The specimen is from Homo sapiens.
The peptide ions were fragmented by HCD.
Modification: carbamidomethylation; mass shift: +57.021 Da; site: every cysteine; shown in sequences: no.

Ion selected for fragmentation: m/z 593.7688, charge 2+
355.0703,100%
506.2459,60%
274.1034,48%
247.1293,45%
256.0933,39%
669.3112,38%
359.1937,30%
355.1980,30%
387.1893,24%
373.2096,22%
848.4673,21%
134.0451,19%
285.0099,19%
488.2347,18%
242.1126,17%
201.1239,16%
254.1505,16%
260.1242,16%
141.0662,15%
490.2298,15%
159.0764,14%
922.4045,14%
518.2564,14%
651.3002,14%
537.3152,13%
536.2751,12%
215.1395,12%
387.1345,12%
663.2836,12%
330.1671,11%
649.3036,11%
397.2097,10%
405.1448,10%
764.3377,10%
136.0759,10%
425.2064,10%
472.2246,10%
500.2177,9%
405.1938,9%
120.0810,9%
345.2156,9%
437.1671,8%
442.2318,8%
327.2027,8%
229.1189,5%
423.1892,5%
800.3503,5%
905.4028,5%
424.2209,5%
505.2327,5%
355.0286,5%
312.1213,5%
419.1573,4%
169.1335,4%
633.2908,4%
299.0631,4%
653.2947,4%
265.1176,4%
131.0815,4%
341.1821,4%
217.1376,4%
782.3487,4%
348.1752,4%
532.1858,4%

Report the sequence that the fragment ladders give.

Precursor: m/z 593.7688; charge: 2+; neutral mass: 1185.523 Da.

y ions, from the C-terminus, starting at water plus a proton (19.018):
y1 134.0451: +115.0273 = D
y2 247.1293: +113.0842 = L/I
y3 348.1752: +101.0459 = T
y4 405.1938: +57.0186 = G
y5 506.2459: +101.0521 = T
y6 669.3112: +163.0653 = Y
y7 800.3503: +131.0391 = M
MH+ minus the last y ion: 386.18 = unidentified residues

b series, reading in from the N-terminus, initial value a proton (1.007):
b2 159.0764: +158.0691 = tentatively A + S, or G + T, order unknown
b3 274.1034: +115.0270 = D
b4 387.1893: +113.0859 = L/I

Result: [gap 158.0691]DLMYTGTLD, incomplete where a mass is shown. L is written for L/I.

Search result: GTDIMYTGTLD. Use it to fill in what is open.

GT weighs 158.069, for the gap of 158.0691.
Its calculated mass is 1185.522 Da, and the precursor gives 1185.523.

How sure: 99%
Ions assigned:
a2: 131.08
y1: 134.05
imm. Y: 136.08
b2-H2O: 141.07
b2: 159.08
internal TL: 215.14
y2-H2O: 229.12
internal TGT-H2O: 242.11
y2: 247.13
b3-H2O: 256.09
internal TGT: 260.12
internal YT: 265.12
b3: 274.10
y3-H2O: 330.17
y3: 348.18
a4: 359.19
internal TGTL: 373.21
b4: 387.19
y4: 405.19
internal YTGT: 423.19
y5-H2O: 488.23
b5-H2O: 500.22
y5: 506.25
y6-H2O: 651.30
b6-H2O: 663.28
y6: 669.31
y7: 800.35
b9-H2O: 922.40